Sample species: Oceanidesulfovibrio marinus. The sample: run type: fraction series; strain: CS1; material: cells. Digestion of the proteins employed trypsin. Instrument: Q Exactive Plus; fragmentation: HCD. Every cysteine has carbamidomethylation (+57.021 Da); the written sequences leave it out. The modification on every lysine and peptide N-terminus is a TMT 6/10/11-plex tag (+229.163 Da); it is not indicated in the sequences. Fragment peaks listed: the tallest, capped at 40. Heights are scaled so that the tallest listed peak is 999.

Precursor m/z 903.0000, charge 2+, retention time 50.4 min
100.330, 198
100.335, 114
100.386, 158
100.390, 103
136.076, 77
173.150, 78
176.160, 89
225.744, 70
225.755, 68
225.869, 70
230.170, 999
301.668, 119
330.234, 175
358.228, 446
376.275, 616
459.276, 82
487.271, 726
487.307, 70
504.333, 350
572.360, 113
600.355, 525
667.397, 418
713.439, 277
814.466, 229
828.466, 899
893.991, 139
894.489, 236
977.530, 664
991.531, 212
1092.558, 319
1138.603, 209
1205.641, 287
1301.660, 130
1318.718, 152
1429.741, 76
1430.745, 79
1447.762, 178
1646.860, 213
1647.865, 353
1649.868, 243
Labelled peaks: 376.275 y1 | 504.333 y2 | 667.397 y3 | 814.466 y4 | 977.530 y5 | 1092.558 y6 | 1205.641 y7 | 1318.718 y8 | 1447.762 y9 | 358.228 b1 | 487.271 b2 | 600.355 b3 | 713.439 b4 | 828.466 b5 | 991.531 b6 | 1138.603 b7 | 1301.660 b8 | 487.307 y2-17 | 1430.745 y9-17 | 330.234 a1 | 459.276 a2 | 572.360 a3 | 893.991 precursor-18(2+) | 894.489 precursor-17(2+) | 136.076 Imm-Y | 230.170 whole tag
Putative peptide: QEILDYFYQK
Estimated confidence: near certain
Modifications: only the fixed ones
Formula: C80[13C]8H131N15[15N]2O23
Calculated monoisotopic mass: 1803.9813 Da
Share of listed intensity explained: 82%
Cleavages seen: 9 of 9
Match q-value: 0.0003
Protein match: DNA-directed RNA polymerase subunit beta (rpoB, A0ABX6NLD5)
Protein positions: 216-225
Taxon: Oceanidesulfovibrio marinus
Measured neutral mass: 1803.985 Da
Residues whose order the peaks leave open: none